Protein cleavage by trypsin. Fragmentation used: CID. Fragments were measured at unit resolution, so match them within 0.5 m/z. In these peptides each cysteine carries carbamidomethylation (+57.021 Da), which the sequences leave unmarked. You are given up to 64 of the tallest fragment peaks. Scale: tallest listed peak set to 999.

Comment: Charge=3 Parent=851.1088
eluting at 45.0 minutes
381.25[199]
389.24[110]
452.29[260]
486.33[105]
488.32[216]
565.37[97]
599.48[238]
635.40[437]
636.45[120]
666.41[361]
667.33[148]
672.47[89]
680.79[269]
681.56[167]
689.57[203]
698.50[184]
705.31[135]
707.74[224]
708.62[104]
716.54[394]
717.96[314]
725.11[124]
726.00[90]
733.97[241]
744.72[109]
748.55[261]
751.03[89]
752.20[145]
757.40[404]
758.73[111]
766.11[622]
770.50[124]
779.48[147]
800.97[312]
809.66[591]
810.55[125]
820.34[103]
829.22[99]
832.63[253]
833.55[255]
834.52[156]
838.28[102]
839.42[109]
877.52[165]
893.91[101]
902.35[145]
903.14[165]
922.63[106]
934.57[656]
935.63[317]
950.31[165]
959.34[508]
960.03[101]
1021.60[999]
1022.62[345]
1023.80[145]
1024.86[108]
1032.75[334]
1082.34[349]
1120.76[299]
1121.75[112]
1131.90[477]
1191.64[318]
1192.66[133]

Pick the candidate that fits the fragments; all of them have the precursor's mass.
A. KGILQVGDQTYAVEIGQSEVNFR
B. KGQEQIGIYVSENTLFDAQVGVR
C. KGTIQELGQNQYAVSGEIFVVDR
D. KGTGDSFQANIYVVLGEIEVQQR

C - KGTIQELGQNQYAVSGEIFVVDR. Matched ions (b and y): 2 for A, 4 for B, 21 for C and 2 for D.

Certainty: 0.99
Explained peaks: y3 at 389.24, y4 at 488.32, y5 at 635.40, y6 at 748.55, y7 at 877.52, y8 at 934.57, y9 at 1021.60, y10 at 1120.76, y11 at 1191.64, b7 at 770.50, b11++ at 599.48, b13++ at 716.54, b14++ at 766.11, b15++ at 809.66, b16++ at 838.28, b18++ at 959.34, b19++ at 1032.75, b20++ at 1082.34, b21++ at 1131.90, y5 isotope at 636.45, y8 isotope at 935.63, y9 isotope at 1022.62, y10 isotope at 1121.75, y11 isotope at 1192.66